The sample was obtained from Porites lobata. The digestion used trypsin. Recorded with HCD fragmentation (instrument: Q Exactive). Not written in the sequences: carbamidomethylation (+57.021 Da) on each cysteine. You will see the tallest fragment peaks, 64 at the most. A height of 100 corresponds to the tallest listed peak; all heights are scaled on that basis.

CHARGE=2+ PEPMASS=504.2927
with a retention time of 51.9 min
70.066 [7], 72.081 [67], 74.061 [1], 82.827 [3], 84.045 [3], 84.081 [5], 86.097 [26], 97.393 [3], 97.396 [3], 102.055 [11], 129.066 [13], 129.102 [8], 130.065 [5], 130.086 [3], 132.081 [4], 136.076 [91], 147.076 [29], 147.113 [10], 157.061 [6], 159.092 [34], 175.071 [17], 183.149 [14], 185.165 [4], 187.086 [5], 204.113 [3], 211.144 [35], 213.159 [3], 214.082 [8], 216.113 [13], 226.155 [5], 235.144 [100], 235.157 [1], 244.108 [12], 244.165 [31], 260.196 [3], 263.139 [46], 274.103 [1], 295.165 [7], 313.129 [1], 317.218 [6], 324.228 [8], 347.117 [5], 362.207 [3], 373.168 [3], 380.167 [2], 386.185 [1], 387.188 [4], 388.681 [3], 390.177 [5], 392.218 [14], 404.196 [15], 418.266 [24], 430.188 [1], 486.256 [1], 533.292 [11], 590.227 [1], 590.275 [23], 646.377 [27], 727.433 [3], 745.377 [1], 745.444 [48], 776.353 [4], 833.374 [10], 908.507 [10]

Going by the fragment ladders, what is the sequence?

The 2+ precursor at m/z 504.2927 corresponds to a neutral mass of 1006.571 Da.

Starting from water plus a proton (19.018), the y series reads from the C-terminus:
y1 147.113: +128.095 = K
y2 260.196: +113.083 = L/I
y3 317.218: +57.022 = G
y4 418.266: +101.048 = T
y5 533.292: +115.026 = D
y6 646.377: +113.085 = L/I
y7 745.444: +99.067 = V
y8 908.507: +163.063 = Y
The gap from the last y ion to the whole peptide (MH+) is 99.07, which corresponds to V

Starting from a proton (1.007), the b series reads from the N-terminus:
b2 263.139: +262.132 = a mass that would fit V + Y
b3 362.207: +99.068 = V

Sequence matched: VYVLDTGLK (theoretical mass 1006.570 Da). Caveat: nothing in these steps tells L from I.

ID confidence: very strong
Assigned peaks:
* 147.113 = y(1) +K
* 260.196 = y(2) +L
* 317.218 = y(3) +G
* 418.266 = y(4) +T
* 533.292 = y(5) +D
* 646.377 = y(6) +L
* 745.444 = y(7) +V
* 908.507 = y(8) +Y
* 263.139 = b(2) +VY
* 362.207 = b(3) +V
* 129.102 = y(1)-H2O
* 130.086 = y(1)-NH3
* 727.433 = y(7)-H2O
* 235.144 = a(2)
* 185.165 = int(VL-CO)
* 213.159 = int(VL)
* 274.103 = int(DTG)
* 387.188 = int(LDTG)
* 72.081 = imm. V
* 74.061 = imm. T
* 84.081 = imm. K-NH3
* 86.097 = imm. L/I
* 136.076 = imm. Y